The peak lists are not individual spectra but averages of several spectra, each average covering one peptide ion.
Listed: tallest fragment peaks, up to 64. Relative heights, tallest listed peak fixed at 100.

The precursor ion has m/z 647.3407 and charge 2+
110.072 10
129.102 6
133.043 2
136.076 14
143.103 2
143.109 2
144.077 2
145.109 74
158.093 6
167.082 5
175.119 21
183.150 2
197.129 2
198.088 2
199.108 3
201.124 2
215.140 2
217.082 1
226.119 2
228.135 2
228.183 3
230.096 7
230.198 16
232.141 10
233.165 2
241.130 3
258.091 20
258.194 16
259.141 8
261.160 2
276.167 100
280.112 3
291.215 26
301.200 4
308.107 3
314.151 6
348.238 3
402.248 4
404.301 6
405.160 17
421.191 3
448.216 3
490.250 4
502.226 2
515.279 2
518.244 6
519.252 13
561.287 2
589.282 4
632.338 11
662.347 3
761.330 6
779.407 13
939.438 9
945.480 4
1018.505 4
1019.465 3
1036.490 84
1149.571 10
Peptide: [+144.1021]-IPC[+57.0215]FLAGDTR, probability 99%
Modifications: an iTRAQ 4-plex tag on the N-terminus and carbamidomethylation on C3
Monoisotopic mass: 1292.6669 Da
Share of listed intensity explained: 75%
Order not shown by the fragments: G7-D8
Annotated peaks:
133.043 → imm. C(cam)
145.109 → intact tag
158.093 → y1-NH3
175.119 → y1
217.082 → int. DT
230.096 → int. PC[+57.0215]-CO
230.198 → a1
233.165 → int. FL-CO
258.091 → int. PC[+57.0215]
258.194 → b1
259.141 → y2-NH3
261.160 → int. FL
276.167 → y2
280.112 → int. C[+57.0215]F-CO
308.107 → int. C[+57.0215]F
405.160 → int. PC[+57.0215]F
421.191 → int. C[+57.0215]FL
448.216 → y4
502.226 → y5-NH3
515.279 → b3
518.244 → int. PC[+57.0215]FL
519.252 → y5
589.282 → int. PC[+57.0215]FLA
632.338 → y6
662.347 → b4
779.407 → y7
939.438 → y8
1019.465 → y9-NH3
1036.490 → y9

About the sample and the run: The analysed material came from Plasmodium falciparum. Precursors were fragmented using HCD.